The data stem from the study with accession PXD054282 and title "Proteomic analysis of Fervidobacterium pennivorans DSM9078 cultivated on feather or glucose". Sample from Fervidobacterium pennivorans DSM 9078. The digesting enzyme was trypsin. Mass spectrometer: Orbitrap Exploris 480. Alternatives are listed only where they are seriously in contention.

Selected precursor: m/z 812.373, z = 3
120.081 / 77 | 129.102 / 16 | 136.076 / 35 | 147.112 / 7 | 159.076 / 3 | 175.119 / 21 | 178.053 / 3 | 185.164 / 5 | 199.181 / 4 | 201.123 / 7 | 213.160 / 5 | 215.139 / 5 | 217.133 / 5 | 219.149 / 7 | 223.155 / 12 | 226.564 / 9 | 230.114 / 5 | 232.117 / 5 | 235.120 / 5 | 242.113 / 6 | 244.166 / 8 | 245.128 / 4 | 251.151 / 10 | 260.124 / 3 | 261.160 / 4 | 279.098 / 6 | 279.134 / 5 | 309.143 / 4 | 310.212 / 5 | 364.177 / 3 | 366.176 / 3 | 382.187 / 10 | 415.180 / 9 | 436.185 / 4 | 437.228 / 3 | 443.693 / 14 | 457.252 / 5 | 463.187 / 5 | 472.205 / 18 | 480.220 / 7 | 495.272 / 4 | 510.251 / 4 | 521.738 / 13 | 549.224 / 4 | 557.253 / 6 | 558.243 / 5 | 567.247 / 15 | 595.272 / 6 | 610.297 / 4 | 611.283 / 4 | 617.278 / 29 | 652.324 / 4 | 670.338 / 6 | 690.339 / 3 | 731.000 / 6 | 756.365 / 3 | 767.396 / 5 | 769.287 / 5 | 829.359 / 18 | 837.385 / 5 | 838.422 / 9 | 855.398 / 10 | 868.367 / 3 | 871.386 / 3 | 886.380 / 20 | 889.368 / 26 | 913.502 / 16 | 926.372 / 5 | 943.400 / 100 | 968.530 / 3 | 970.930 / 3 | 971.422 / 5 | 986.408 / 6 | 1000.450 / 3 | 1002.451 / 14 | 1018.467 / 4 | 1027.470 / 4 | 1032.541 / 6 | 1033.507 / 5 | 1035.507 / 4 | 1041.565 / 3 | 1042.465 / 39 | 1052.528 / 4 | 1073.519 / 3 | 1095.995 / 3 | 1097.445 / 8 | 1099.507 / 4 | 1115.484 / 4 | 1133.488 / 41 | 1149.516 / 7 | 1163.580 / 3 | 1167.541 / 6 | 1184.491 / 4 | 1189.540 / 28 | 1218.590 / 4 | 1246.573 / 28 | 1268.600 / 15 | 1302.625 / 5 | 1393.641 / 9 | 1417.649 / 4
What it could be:
  FPHIDSGTYDIFVGGPDHW[Trp->Kynurenin]DR [90%]
Matched intensity: 68%; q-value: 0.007
Assigned peaks:
m/z 120.081: imm F
m/z 136.076: imm Y
m/z 159.076: internal-GT
m/z 175.119: y1
m/z 217.133: a2
m/z 223.155: internal-HI-CO
m/z 235.120: internal-PH
m/z 245.128: b2
m/z 251.151: internal-HI
m/z 261.160: internal-IF
m/z 279.098: internal-YD
m/z 309.143: y4²⁺
m/z 364.177: b3-H2O
m/z 366.176: internal-HID
m/z 382.187: b3
m/z 415.180: y6²⁺
m/z 443.693: y7²⁺
m/z 472.205: y8²⁺
m/z 480.220: y3
m/z 495.272: b4
m/z 521.738: y9²⁺
m/z 558.243: b10-H2O²⁺
m/z 567.247: b10²⁺
m/z 595.272: y10²⁺
m/z 610.297: b5
m/z 617.278: y4
m/z 731.000: y19³⁺
m/z 829.359: y6
m/z 837.385: b8-H2O
m/z 855.398: b8
m/z 868.367: y7-H2O
m/z 886.380: y7
m/z 926.372: y8-NH3
m/z 943.400: y8
m/z 970.930: y17²⁺
m/z 1000.450: b9-H2O
m/z 1018.467: b9
m/z 1027.470: y18²⁺
m/z 1042.465: y9
m/z 1095.995: y19²⁺
m/z 1115.484: b10-H2O
m/z 1133.488: b10
m/z 1189.540: y10
m/z 1246.573: b11
m/z 1302.625: y11
m/z 1393.641: b12
m/z 1417.649: y12